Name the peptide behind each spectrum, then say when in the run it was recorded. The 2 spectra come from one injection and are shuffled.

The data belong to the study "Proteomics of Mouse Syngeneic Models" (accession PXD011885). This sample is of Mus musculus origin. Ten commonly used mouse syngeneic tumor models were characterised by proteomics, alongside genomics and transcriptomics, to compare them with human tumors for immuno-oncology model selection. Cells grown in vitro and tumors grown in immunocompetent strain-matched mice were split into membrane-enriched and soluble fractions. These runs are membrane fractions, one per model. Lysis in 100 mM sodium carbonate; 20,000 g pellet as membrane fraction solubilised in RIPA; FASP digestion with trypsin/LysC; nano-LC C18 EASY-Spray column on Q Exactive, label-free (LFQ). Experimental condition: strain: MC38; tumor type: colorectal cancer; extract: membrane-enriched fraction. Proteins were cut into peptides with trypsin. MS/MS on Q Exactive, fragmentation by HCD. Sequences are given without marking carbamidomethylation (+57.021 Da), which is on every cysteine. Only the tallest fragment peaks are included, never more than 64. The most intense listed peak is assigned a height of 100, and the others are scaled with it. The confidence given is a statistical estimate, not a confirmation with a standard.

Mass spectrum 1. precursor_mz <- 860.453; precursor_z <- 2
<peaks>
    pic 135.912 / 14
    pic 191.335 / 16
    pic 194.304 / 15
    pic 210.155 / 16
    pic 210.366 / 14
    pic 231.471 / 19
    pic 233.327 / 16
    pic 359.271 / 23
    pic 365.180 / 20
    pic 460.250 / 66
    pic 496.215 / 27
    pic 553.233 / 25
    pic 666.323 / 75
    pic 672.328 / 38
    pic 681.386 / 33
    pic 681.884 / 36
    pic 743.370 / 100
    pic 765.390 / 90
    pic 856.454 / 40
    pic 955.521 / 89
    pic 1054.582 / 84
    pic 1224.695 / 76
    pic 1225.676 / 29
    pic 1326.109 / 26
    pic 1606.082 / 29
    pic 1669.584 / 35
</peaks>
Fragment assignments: 460.250: y4, 672.328: y6 +PD, 743.370: y7 +A, 856.454: y8 +I, 955.521: y9 +V, 1054.582: y10 +V, 1224.695: y12 +GL, 681.386: y13^2+ +H, 496.215: b5, 553.233: b6 +G, 666.323: b7 +L, 765.390: b8 +V, 681.884: y13^2+ iso1
Shortlist:
1. AASEHGLVVIAPDTSPR (0.99)
tR = 65.3 min

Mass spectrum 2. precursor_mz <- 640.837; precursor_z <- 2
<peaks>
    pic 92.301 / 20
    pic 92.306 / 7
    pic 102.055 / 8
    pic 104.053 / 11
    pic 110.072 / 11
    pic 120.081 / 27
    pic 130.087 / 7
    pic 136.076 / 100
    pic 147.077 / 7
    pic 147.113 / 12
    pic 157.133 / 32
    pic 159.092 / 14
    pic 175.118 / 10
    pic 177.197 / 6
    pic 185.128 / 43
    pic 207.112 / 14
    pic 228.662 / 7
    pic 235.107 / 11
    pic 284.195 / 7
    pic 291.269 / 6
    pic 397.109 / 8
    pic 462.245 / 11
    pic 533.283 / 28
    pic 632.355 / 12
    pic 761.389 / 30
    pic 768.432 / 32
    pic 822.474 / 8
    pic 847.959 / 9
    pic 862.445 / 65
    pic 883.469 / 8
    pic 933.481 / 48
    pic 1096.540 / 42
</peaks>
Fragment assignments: 175.118: y1 +R, 462.245: y3 +WT, 533.283: y4 +A, 632.355: y5 +V, 761.389: y6 +E, 862.445: y7 +T, 933.481: y8 +A, 1096.540: y9 +Y, 185.128: b2 +LA, 157.133: a2, 207.112: internal-AY-CO, 235.107: internal-AY, 102.055: immonium E, 136.076: immonium Y, 159.092: immonium W
Shortlist:
1. LAYATEVAWTR (0.99)
tR = 82.2 min